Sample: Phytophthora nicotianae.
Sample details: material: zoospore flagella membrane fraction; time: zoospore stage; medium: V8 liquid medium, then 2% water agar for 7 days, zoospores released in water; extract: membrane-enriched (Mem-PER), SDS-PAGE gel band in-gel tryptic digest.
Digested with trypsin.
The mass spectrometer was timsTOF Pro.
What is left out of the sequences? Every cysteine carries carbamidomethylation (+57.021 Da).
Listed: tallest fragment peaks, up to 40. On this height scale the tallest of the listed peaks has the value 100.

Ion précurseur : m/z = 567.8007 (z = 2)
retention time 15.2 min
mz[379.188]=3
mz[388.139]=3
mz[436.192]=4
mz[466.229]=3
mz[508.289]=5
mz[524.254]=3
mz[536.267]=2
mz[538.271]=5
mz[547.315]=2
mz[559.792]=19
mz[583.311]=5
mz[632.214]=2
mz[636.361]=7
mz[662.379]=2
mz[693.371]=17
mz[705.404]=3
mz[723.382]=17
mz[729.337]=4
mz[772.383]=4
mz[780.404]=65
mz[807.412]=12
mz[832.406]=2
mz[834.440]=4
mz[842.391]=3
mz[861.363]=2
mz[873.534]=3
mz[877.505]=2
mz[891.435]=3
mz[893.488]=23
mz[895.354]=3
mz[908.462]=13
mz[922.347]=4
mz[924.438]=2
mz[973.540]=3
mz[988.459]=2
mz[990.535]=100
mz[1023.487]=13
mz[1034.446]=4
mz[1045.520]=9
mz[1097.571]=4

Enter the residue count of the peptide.
11 amino acid residues.

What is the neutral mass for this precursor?
Result 1133.587 Da; calc: (m/z − 1.00728) × 2.

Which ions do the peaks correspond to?
y4 (508.289), y6 (723.382), y7 (780.404), y8 (893.488), y9 (990.535)

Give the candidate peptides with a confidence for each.
1. GSPLGSQVYAR, 99%